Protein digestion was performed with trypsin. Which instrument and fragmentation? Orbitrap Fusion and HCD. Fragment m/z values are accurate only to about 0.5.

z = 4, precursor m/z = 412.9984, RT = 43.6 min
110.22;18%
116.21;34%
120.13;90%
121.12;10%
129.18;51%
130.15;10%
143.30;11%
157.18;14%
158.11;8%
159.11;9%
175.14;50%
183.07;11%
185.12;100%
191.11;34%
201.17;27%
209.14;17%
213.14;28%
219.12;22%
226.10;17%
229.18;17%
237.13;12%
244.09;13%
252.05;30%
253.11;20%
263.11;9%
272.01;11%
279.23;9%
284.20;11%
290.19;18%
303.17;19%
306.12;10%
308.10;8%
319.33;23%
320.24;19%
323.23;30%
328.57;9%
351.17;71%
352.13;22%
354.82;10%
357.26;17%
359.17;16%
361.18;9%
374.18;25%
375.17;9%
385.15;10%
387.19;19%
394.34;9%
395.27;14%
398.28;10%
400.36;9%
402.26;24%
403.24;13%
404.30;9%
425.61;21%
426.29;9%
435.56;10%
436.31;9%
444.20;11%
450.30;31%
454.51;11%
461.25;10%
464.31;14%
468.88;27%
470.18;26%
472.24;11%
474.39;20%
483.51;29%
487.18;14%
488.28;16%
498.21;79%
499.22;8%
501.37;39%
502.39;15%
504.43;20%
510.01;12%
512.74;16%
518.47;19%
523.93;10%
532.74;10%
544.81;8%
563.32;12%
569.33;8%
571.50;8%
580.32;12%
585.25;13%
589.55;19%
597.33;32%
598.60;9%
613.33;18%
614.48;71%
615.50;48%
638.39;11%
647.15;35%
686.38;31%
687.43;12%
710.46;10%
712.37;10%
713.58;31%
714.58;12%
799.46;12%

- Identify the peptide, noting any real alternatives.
  LDKDLVDHVIVVKR
P(correct): 99%

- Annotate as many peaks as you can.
  y1-H2O+ 157.18 | y1+ 175.14 | a2+ 201.17 | b2+ 229.18 | y2+ 303.17 | b3+ 357.26 | b7++ 400.36 | y3+ 402.26 | b8++ 468.88 | b4+ 472.24 | y8++ 483.51 | y4+ 501.37 | y4+ iso1 502.39 | b9++ 518.47 | b5+ 585.25 | y10++ 589.55 | y5+ 614.48 | y11++ 647.15 | y6+ 713.58 | y6+ iso1 714.58 | b7+ 799.46

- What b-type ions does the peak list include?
  b2, b3, b4, b5, b7, b8 and b9.